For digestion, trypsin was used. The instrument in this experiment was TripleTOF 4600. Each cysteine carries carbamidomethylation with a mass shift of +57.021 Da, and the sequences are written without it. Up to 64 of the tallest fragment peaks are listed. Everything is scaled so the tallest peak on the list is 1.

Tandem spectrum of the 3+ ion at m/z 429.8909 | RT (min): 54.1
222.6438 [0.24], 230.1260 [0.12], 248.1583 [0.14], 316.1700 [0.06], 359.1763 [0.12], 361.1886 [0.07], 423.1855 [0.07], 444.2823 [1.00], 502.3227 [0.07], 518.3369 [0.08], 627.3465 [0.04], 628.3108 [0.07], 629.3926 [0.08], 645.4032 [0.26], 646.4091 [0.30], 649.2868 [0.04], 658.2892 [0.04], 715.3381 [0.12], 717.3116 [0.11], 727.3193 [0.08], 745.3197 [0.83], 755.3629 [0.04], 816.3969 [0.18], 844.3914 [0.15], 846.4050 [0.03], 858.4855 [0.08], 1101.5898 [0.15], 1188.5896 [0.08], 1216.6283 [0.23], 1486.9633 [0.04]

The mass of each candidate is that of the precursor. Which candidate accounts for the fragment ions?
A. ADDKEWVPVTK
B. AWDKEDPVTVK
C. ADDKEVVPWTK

Candidate A.

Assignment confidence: 99%
Fragment annotation: y4(2+) at 222.6438 | y2 at 248.1583 | y4 at 444.2823 | b6 at 745.3197 | a7 at 816.3969 | b7 at 844.3914 | y7 at 858.4855 | y9 at 1101.5898 | y10 at 1216.6283